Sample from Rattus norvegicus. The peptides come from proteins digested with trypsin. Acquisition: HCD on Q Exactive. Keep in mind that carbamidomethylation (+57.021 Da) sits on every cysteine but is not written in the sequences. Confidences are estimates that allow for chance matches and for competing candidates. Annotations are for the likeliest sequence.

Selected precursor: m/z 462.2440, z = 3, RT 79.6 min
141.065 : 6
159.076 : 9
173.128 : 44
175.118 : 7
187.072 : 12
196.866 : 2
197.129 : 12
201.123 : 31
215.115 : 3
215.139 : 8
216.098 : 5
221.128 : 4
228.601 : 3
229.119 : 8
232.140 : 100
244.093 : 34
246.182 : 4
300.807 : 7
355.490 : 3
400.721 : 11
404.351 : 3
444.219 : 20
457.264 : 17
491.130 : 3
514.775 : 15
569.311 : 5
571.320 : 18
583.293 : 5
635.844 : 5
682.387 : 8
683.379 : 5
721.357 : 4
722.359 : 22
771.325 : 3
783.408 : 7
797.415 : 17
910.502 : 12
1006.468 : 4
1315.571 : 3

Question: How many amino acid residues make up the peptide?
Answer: It has 13 residues.

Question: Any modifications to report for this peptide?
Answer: No, there is none to report.

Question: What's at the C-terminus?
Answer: R, arginine.

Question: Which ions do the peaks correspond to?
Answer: 175.12 y1 +R, 232.14 y2 +G, 444.22 y4 +PD, 400.72 y7(2+) +SLR, 457.26 y8(2+) +I, 514.78 y9(2+) +D, 571.32 y10(2+) +L, 635.84 y11(2+) +E, 244.09 b3 +GGE, 215.12 y2-NH3, 583.29 y5-NH3, 783.41 y7-NH3, 216.10 a3, 159.08 GE-CO internal, 173.13 IS-CO internal, 187.07 GE internal, 201.12 IS internal, 229.12 LD internal

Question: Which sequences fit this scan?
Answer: GGELDISLRPDGR
Assignment confidence: 99%
Other candidates: n/a

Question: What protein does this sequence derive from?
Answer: Phenazine biosynthesis-like domain-containing protein (Pbld, Q68G31), residues 259 to 271; it is shared, with other genes numbering 2.

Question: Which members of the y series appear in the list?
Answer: y1, y2, y4, y7, y8, y9, y10 and y11.

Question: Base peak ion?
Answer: The peak at m/z 232.140 belongs to y2, i.e. the last 2 residues (GR), charge 1+.